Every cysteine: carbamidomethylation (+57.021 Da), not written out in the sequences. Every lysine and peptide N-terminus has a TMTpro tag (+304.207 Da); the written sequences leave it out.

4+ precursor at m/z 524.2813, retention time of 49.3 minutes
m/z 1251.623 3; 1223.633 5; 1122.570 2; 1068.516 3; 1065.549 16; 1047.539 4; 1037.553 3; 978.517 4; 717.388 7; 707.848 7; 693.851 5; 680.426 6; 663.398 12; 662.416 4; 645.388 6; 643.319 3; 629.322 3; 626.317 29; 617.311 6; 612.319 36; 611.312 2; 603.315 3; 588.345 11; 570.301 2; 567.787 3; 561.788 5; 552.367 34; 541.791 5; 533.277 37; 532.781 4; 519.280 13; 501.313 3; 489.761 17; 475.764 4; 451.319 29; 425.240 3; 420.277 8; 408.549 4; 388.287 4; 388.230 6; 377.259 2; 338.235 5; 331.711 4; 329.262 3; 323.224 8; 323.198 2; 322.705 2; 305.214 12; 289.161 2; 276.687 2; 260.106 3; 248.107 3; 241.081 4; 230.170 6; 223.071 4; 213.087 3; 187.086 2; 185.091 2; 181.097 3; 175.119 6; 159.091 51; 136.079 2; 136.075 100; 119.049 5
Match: SRTEAESWYQTK (very high)
Calculated mass: 2093.1039 Da
Error: -3.7 ppm
Matched intensity: 65%
Protein's organism: Homo sapiens
Residues whose order the peaks leave open: S1-A5
Fragment annotation: 136.075 = immonium Y, 159.091 = immonium W, 276.687 = y2++, 305.214 = tag ion, 331.711 = y3-H2O++, 425.240 = b5++, 451.319 = y1, 489.761 = b6++, 533.277 = b7++, 552.367 = y2, 617.311 = b8-H2O++, 626.317 = b8++, 662.416 = y3-H2O, 663.398 = y3-NH3, 680.426 = y3, 707.848 = b9++, 978.517 = b6, 1037.553 = a7, 1047.539 = b7-H2O, 1065.549 = b7, 1223.633 = a8, 1251.623 = b8

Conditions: The material is from Homo sapiens. Proteins were proteolysed with trypsin. The fragmentation method was HCD, and the measurements were made on Orbitrap Exploris 480.